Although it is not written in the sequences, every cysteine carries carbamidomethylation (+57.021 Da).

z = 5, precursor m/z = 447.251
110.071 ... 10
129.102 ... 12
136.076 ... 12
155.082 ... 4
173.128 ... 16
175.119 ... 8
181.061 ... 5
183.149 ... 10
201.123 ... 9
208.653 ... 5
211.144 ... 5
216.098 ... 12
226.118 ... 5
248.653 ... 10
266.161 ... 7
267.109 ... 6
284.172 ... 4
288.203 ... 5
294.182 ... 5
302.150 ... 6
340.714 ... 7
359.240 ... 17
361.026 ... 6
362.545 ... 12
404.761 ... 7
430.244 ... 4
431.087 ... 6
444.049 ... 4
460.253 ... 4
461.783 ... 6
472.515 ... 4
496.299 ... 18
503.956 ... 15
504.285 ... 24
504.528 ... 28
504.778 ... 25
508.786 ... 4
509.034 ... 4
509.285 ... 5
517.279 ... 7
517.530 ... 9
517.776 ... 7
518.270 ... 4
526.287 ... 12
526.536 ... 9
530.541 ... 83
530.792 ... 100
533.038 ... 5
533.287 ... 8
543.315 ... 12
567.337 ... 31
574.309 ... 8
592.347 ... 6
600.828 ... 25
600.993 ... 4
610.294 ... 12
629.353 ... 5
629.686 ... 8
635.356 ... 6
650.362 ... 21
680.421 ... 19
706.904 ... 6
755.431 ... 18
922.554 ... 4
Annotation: 110.07 = imm. H; 136.08 = imm. Y; 173.13 = a2; 175.12 = y1; 183.15 = PL-CO internal; 201.12 = b2; 211.14 = PL internal; 216.10 = SQ internal; 248.65 = y4(2+); 266.16 = HK internal; 267.11 = EH internal; 284.17 = y5(2+); 288.20 = y2; 340.71 = y6(2+); 359.24 = y3; 362.55 = y9(3+); 404.76 = y7(2+); 461.78 = y8(2+); 496.30 = y4; 503.96 = y13(3+); 543.32 = y9(2+); 567.34 = y5; 574.31 = b10(2+); 592.35 = y15(3+); 600.83 = y10(2+); 635.36 = y16(3+); 650.36 = y11(2+); 680.42 = y6; 706.90 = y12(2+); 755.43 = y13(2+); 922.55 = y8
Possible peptides:
  LSQEHKPLVDYNKLAHALR, 99%
Molecular formula: C100H162N30O28; Calculated monoisotopic mass: 2231.2175 Da; Bonds covered: 16 of 18

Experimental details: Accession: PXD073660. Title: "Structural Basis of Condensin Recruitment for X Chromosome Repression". The specimen is from Caenorhabditis elegans. The sample: treatment: BS3 cross-linking; dose: 0.5 mM BS3; extract: in-gel trypsin digest of cross-linked bands. Peptides were generated by digestion with trypsin. Acquisition was done on Orbitrap Ascend.